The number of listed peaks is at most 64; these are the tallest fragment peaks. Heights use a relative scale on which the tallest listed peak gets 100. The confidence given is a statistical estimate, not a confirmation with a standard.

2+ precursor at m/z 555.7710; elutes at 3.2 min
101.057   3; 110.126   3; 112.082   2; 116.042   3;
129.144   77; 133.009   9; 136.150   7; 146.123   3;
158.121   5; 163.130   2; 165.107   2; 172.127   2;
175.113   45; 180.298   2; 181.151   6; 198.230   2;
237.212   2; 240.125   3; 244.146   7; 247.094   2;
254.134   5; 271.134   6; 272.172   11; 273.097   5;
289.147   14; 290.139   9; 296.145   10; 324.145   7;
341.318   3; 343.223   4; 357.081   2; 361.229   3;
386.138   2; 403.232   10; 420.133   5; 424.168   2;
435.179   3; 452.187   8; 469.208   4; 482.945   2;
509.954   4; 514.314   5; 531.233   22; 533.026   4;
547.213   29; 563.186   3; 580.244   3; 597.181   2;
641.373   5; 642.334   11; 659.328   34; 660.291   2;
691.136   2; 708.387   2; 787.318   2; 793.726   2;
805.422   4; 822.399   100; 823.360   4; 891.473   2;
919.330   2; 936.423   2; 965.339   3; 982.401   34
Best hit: KC(cam)YQQIDR, confident
Modifications: carbamidomethylation on C2
Theoretical neutral mass: 1109.5288 Da
Precursor error: -1.2 ppm
Backbone bonds with an ion: 7 of 7
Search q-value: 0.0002
Measured neutral mass: 1109.527 Da
Fragment assignments: y6 = 822.399; y1 = 175.113; y7 = 982.401; y5 = 659.328; y5-NH3 = 642.334; y3 = 403.232; y2 = 290.139; b3 = 452.187; b4 = 580.244; b3-NH3 = 435.179; immonium R-NH3 = 112.082; b7 = 936.423

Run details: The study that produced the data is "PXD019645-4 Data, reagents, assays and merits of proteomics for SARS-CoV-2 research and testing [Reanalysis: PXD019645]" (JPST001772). The protease used was trypsin. The mass spectrometer used for acquisition was Orbitrap Fusion Lumos.